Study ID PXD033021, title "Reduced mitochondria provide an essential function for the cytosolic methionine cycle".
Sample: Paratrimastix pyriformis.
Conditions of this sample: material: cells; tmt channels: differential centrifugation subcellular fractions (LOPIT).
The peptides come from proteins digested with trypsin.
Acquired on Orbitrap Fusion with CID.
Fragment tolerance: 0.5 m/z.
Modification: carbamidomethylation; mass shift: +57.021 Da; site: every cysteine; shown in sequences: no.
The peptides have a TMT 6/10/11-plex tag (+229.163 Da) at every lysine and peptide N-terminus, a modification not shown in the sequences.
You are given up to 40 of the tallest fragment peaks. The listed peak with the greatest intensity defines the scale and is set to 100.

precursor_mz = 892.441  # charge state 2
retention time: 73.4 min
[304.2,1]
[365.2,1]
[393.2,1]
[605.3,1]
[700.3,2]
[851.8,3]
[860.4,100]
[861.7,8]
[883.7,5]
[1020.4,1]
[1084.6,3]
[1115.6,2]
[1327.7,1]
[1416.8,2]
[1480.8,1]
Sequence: YM(ox)ETNSLPVAEER
Match confidence: 90%
PTMs: oxidation on M2
Molecular formula: C73[13C]4H123N18[15N]O27S
Calculated monoisotopic mass: 1782.8661 Da
Protein match: Cytosolic iron-sulfur protein assembly protein CIAO1 homolog (PAPYR_1294, A0ABQ8USK4)
Location: 536-548
Observed mass: 1782.867 Da
Order not fixed by the main ion series: M2-E3, T4-L7, P8-E11, E12-R13
Fragment assignments:
m/z 304.2: y2
m/z 700.3: y6
m/z 1115.6: y10
m/z 393.2: b1
m/z 1084.6: b7
m/z 1480.8: b11
m/z 365.2: a1
m/z 883.7: parent-H2O++